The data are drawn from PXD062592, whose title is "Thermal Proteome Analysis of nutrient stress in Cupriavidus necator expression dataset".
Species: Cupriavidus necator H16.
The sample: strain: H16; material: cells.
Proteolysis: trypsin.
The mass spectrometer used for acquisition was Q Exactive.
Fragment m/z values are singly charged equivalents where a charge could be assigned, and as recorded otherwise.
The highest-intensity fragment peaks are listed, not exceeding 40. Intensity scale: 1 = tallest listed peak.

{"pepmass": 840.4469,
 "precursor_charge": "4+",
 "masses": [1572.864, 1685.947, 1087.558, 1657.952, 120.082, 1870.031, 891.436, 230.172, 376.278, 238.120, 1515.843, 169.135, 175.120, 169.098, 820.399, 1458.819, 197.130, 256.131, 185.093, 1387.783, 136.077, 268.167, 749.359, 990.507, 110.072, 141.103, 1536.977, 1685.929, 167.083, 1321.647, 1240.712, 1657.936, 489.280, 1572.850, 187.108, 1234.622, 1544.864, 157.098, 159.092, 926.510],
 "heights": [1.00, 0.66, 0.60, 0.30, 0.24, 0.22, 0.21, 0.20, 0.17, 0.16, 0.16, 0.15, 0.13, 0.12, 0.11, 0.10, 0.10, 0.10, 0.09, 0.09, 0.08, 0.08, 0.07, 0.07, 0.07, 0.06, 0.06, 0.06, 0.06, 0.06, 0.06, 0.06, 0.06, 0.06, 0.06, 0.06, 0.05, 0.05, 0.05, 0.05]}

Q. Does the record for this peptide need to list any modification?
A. Modified: yes (a TMT 6/10/11-plex tag on the N-terminus).

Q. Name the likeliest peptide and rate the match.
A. (tmt)-VTERPEVISFAGGLPSPASFPVAAMEAATAR 0.99

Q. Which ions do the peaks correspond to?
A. {"120.08": "imm F", "141.10": "int(PA-CO)", "157.10": "int(PS-CO)", "167.08": "int(PS-H2O)", "169.10": "int(PA)", "169.14": "int(PV-CO)", "175.12": "y1", "185.09": "int(PS)", "197.13": "int(PV)", "230.17": "intact tag", "238.12": "int(SPA-H2O)", "256.13": "int(SPA)", "268.17": "int(GLP)", "489.28": "y5", "749.36": "y7", "820.40": "y8", "891.44": "y9", "926.51": "b16-H2O(2+)", "990.51": "y10", "1087.56": "y11", "1234.62": "y12", "1240.71": "b9", "1387.78": "b10", "1458.82": "b11", "1515.84": "b12", "1544.86": "a13", "1572.86": "b13", "1657.95": "a14", "1685.95": "b14", "1870.03": "b16"}

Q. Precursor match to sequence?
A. Theoretical m/z 840.4471; mass error -0.3 ppm.

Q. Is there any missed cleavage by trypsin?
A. No site was missed.

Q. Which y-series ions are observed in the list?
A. y1, y5, y7, y8, y9, y10, y11 and y12.